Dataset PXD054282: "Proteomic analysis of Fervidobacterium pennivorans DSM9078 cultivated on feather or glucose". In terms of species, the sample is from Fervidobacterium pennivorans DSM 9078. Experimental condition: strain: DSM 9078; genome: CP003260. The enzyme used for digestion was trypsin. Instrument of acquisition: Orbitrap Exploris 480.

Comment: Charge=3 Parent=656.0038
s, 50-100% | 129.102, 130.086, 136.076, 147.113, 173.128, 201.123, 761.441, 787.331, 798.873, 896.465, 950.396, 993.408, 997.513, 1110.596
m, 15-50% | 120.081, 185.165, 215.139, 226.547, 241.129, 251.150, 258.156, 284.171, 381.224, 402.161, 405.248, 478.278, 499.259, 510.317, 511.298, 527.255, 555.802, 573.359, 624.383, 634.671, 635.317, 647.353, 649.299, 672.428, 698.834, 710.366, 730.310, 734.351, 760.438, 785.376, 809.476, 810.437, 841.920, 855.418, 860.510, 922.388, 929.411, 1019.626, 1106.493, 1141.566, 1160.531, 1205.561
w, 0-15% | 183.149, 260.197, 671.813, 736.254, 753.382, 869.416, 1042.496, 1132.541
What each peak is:
120.081  immonium F
129.102  y1-H2O
130.086  y1-NH3
147.113  y1
241.129  b2-NH3
258.156  b2
284.171  y2
381.224  y6^2
478.278  internal HLNL
499.259  a5
511.298  y4
527.255  b5
624.383  y5
634.671  p-CH4SO^3
671.813  b12^2
761.441  y6
785.376  b14^2
841.920  b15^2
860.510  y7
929.411  b9-CH4SO
993.408  b9
1042.496  b10-CH4SO
1106.493  b10
1141.566  b11-CH4SO
1205.561  b11
Proposed peptide: TRPGDM(+15.99)GFDIVHLNLHK - 99%
Modifications: oxidation on M6; Molecular formula: C86H136N26O25S; Calculated monoisotopic mass: 1964.9891 Da; Error: +0.3 ppm; Bonds covered: 10 of 16; Protein: Probable glycine dehydrogenase (decarboxylating) subunit 2 (gcvPB, H9UCE6); Taxon: Fervidobacterium pennivorans; Neutral mass: 1964.990 Da; Residues the ladder does not order: T1-R2, P3-D5, M6-D9